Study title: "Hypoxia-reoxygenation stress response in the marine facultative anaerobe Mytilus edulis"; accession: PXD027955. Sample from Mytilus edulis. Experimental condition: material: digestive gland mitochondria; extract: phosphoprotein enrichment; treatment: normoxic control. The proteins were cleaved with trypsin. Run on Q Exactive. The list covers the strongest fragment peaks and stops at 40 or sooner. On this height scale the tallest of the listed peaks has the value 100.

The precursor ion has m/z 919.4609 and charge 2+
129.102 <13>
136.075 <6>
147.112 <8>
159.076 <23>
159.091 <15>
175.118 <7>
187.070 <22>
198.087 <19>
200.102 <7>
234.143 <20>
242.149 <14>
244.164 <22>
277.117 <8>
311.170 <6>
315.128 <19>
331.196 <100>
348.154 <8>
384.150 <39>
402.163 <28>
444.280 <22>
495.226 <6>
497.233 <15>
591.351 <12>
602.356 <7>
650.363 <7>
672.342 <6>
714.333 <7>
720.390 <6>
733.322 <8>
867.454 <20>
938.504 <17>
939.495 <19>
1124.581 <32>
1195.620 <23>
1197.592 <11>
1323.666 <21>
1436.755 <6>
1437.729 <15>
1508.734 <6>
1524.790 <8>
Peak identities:
- y1, 147.112
- y2, 234.143
- y3, 331.196
- y4, 444.280
- y5, 591.351
- y6, 720.390
- y7, 867.454
- y8, 938.504
- y9, 1124.581
- y10, 1195.620
- y11, 1323.666
- y12, 1436.755
- b2, 187.070
- b3, 315.128
- b4, 402.163
- b7, 714.333
- y1-H2O, 129.102
- b4-H2O, 384.150
- b5-H2O, 497.233
- a2, 159.076
- int(AQ), 200.102
- int(LQ), 242.149
- int(FE), 277.117
- int(AFE), 348.154
- int(AFEF), 495.226
- imm W, 159.091
Assignment: DAQSLQAWAFEFLPSK
How sure: very high, 99%
Modified residues: none
Formula: C86H124N20O25
Explained intensity: 78%
Backbone bonds with an ion: 14 of 15
Source protein: DnaJ homolog subfamily C member 10 (MEDL_29677, A0A8S3S284)
Position in protein: 307-322
Neutral mass: 1836.907 Da
Residues whose order the peaks leave open: D1-A2